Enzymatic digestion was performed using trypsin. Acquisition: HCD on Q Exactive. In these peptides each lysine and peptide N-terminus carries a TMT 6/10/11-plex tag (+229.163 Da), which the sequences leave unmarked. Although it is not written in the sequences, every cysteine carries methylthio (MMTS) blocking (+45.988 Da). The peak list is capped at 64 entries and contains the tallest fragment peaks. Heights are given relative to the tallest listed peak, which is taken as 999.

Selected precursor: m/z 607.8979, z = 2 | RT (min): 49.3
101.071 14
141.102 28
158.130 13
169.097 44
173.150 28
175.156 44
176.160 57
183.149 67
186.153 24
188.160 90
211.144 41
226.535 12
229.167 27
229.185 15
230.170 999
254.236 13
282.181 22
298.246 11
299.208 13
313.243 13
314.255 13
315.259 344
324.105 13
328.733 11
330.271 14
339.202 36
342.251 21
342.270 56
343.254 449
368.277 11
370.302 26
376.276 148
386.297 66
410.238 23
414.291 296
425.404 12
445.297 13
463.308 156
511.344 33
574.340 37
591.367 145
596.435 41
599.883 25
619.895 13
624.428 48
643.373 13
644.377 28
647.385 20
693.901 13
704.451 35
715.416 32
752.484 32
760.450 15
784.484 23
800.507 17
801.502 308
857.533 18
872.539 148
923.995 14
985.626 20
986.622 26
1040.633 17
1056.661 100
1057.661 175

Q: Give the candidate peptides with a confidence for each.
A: IAPIQSK
Match confidence: high

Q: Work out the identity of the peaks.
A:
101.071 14 imm. Q
141.102 28 int. AP-CO
158.130 13 ?
169.097 44 int. AP
173.150 28 ?
175.156 44 ?
176.160 57 ?
183.149 67 int. PI-CO
186.153 24 ?
188.160 90 ?
211.144 41 int. PI
226.535 12 ?
229.167 27 ?
229.185 15 ?
230.170 999 intact tag
254.236 13 ?
282.181 22 int. API
298.246 11 ?
299.208 13 ?
313.243 13 ?
314.255 13 ?
315.259 344 a1
324.105 13 ?
328.733 11 ?
330.271 14 ?
339.202 36 int. PIQ
342.251 21 ?
342.270 56 ?
343.254 449 b1
368.277 11 ?
370.302 26 ?
376.276 148 y1
386.297 66 a2
410.238 23 int. APIQ
414.291 296 b2
425.404 12 ?
445.297 13 y2-H2O
463.308 156 y2
511.344 33 b3
574.340 37 y3-NH3
591.367 145 y3
596.435 41 a4
599.883 25 ?
619.895 13 ?
624.428 48 b4
643.373 13 ?
644.377 28 ?
647.385 20 ?
693.901 13 ?
704.451 35 y4
715.416 32 ?
752.484 32 b5
760.450 15 ?
784.484 23 ?
800.507 17 ?
801.502 308 y5
857.533 18 ?
872.539 148 y6
923.995 14 ?
985.626 20 ?
986.622 26 ?
1040.633 17 ?
1056.661 100 ?
1057.661 175 ?